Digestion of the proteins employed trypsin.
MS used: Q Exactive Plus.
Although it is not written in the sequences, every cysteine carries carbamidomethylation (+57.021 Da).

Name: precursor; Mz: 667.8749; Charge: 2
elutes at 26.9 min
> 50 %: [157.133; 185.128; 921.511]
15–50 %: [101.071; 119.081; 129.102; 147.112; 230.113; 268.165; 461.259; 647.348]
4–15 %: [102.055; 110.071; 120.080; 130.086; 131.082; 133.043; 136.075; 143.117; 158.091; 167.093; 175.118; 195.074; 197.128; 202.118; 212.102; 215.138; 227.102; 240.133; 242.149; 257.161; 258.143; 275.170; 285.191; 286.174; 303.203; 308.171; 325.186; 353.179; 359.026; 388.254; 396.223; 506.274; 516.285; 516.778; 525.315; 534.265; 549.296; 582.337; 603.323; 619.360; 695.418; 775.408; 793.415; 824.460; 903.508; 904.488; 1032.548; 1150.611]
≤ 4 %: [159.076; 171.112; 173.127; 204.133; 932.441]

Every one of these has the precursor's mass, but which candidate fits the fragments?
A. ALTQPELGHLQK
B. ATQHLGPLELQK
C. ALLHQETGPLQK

ALTQPELGHLQK, labeled A. Totals of matched b and y ions: 12 for A, 3 for B and 6 for C.

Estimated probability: 99%
Identified fragments: 147.112: y1 | 275.170: y2 | 388.254: y3 | 525.315: y4 | 582.337: y5 | 695.418: y6 | 824.460: y7 | 921.511: y8 | 461.259: y8²⁺ | 1150.611: y10 | 185.128: b2 | 286.174: b3 | 129.102: y1-H2O | 130.086: y1-NH3 | 257.161: y2-H2O | 258.143: y2-NH3 | 903.508: y8-H2O | 904.488: y8-NH3 | 1032.548: y9-NH3 | 516.285: y9-H2O²⁺ | 516.778: y9-NH3²⁺ | 268.165: b3-H2O | 396.223: b4-H2O | 157.133: a2 | 143.117: internal LG-CO | 171.112: internal LG | 197.128: internal LT-H2O | 202.118: internal TQ-CO | 212.102: internal TQ-H2O | 215.138: internal LT | 227.102: internal PE | 230.113: internal TQ | 242.149: internal LQ | 308.171: internal LGH | 534.265: internal PELGH | 647.348: internal PELGHL | 101.071: imm Q | 102.055: imm E | 110.071: imm H